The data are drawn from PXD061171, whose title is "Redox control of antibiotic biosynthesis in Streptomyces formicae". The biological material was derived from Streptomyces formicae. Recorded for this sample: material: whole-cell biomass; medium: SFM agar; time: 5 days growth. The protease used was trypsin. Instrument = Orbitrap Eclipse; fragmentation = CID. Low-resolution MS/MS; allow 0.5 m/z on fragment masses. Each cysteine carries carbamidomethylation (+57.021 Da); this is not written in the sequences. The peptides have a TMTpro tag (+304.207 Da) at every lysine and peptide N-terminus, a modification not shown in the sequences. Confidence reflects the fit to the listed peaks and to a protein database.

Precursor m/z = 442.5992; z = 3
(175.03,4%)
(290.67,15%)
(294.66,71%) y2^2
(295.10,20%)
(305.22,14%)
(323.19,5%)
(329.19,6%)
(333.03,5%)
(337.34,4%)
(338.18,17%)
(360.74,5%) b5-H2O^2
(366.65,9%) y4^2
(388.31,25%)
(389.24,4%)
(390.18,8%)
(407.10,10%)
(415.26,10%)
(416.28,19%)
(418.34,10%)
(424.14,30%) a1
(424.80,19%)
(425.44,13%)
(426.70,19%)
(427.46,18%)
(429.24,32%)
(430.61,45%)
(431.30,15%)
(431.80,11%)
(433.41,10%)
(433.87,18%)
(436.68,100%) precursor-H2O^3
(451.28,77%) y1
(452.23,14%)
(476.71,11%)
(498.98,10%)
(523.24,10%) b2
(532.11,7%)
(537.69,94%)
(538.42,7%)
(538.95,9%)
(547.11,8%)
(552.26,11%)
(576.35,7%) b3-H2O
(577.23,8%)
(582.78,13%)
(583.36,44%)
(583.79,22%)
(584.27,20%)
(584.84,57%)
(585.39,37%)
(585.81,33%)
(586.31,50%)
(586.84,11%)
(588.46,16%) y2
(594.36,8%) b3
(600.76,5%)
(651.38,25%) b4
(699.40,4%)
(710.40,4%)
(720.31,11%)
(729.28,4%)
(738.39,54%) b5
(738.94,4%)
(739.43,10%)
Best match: FAAGSHK, probability 99%
Chemical formula: C48[13C]14H98N12[15N]4O15; Calculated monoisotopic mass: 1324.7749 Da; Intensity explained: 32%; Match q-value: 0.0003; Order not shown by the fragments: F1-A2